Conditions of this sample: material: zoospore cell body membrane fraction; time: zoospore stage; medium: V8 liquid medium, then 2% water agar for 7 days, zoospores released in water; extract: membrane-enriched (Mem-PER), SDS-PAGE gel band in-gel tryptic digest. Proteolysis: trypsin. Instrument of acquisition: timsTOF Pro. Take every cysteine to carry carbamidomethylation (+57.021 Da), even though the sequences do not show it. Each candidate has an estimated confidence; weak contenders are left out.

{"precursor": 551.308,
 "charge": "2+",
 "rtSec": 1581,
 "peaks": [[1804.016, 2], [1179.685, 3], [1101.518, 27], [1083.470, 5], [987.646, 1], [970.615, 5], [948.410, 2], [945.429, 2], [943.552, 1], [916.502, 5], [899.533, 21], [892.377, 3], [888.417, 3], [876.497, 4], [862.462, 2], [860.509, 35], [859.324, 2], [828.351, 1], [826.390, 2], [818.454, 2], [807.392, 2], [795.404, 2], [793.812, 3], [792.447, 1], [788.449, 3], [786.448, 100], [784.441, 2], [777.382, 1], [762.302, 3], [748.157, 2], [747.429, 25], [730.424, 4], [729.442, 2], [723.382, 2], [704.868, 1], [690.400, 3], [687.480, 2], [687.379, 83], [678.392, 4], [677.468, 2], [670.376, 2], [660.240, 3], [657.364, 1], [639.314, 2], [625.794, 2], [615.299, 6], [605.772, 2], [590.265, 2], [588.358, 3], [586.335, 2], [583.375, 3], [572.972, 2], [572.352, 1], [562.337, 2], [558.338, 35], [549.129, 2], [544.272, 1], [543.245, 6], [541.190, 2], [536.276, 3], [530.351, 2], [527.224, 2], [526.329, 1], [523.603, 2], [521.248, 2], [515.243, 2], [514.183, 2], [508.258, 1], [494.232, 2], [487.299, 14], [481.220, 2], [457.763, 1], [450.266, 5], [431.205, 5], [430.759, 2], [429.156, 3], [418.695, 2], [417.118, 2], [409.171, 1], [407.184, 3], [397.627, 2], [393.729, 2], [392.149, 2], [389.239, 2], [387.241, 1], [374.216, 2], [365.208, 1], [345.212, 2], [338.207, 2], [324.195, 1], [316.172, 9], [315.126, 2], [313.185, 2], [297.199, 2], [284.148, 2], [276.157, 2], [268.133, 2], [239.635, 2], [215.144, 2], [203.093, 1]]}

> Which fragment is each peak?
y7 (786.448); y6 (687.379); y5 (558.338); y8 (899.533); y4 (487.299); b3 (316.172); y8 2+ (450.266); y7 2+ (393.729); y3 (374.216); int AIQ (313.185)

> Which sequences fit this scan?
MAIVEAIQAR
Reliability: confident

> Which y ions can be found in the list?
y3, y4, y5, y6, y7 and y8.

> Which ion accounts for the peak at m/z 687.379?
Peak at m/z 687.379, assigned y6: the last 6 residues (EAIQAR), charge 1+.

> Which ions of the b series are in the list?
b3.